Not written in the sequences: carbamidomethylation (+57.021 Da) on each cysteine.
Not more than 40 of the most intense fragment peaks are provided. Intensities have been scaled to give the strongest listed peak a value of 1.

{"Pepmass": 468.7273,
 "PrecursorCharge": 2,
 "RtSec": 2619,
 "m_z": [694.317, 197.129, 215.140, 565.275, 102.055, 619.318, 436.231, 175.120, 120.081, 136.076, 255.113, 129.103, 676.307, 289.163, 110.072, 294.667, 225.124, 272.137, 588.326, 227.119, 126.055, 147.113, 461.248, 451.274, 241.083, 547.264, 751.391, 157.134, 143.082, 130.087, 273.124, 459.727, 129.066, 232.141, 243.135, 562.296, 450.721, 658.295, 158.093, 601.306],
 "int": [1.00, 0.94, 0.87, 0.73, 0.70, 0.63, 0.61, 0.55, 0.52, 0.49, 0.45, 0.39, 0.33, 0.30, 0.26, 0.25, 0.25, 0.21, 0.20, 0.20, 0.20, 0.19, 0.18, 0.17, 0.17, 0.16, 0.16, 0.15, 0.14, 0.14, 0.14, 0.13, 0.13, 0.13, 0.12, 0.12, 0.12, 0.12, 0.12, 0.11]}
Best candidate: ELEEFNR (very strong, 99%)
PTMs: none
Protein's organism: Bombyx mori
Order not fixed by the main ion series: E1-L2
Annotation:
694.317  y(5)
215.140  a(2)
565.275  y(4)
102.055  a(1)
436.231  y(3)
175.120  y(1)
120.081  Imm-F
676.307  y(5)-H2O
289.163  y(2)
225.124  b(2)-H2O
272.137  y(2)-NH3
547.264  y(4)-H2O
243.135  b(2)
158.093  y(1)-NH3

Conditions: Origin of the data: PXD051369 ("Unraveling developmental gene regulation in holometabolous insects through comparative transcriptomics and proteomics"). Sample organism: Bombyx mori. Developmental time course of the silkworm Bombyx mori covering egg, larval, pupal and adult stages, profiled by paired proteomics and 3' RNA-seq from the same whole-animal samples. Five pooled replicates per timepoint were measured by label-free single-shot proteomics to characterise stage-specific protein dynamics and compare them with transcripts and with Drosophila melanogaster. The sample: material: whole animal; time: pupa, day 3 post-pupation; stage: pupa. Proteins were subjected to digestion with trypsin. The fragmentation method was HCD, and the measurements were made on Orbitrap Exploris 480.